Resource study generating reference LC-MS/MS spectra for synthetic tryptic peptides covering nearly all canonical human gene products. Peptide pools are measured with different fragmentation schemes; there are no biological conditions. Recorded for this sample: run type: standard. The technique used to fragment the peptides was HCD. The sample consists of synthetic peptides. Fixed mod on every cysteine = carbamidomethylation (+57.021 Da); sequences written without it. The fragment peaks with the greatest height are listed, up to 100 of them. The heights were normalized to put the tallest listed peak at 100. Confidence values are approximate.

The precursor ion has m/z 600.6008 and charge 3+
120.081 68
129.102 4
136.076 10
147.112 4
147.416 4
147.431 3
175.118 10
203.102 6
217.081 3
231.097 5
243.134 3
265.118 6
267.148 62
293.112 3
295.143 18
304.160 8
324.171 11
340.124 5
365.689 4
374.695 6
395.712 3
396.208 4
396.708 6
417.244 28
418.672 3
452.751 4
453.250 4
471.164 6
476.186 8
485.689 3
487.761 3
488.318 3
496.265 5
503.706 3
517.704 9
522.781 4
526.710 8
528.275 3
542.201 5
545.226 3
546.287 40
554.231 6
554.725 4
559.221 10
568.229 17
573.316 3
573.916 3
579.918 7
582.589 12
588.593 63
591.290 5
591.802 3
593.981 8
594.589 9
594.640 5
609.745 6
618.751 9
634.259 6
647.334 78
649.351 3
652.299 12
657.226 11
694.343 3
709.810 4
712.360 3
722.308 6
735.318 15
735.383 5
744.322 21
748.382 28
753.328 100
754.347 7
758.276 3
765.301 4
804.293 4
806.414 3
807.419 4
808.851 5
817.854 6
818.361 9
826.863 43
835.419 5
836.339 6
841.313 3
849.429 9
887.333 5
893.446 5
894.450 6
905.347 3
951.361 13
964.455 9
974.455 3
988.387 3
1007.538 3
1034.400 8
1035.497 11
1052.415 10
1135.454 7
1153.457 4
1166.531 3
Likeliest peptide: FFSDHMADTTTELER
Match probability: 0.99
Modifications: none
Elemental formula: C77H114N20O28S
Precursor error: -1.5 ppm
Neutral mass: 1798.781 Da
Residues the ladder does not order: none
Explained peaks: imm(F) at 120.081, y1 at 175.118, int TT at 203.102, int DT at 217.081, int TE at 231.097, int EL at 243.134, a2 at 267.148, b2 at 295.143, y2 at 304.160, y5^2 at 324.171, int SDH at 340.124, y6-18^2 at 365.689, y6^2 at 374.695, y3 at 417.244, b7^2 at 418.672, int SDHM at 471.164, b8^2 at 476.186, b9-18^2 at 517.704, b9^2 at 526.710, y4-18 at 528.275, y4 at 546.287, b10-18^2 at 568.229, b11-18^2 at 618.751, b5 at 634.259, y5 at 647.334, y11^2 at 652.299, y12^2 at 709.810, y13-18^2 at 744.322, y6 at 748.382, y13^2 at 753.328, b6 at 765.301, y14-18^2 at 817.854, y14-18^2+i at 818.361, y14^2 at 826.863, b7 at 836.339, y7 at 849.429, b8 at 951.361, y8 at 964.455, b9-18 at 1034.400, y9 at 1035.497, b9 at 1052.415, b10-18 at 1135.454, b10 at 1153.457, y10 at 1166.531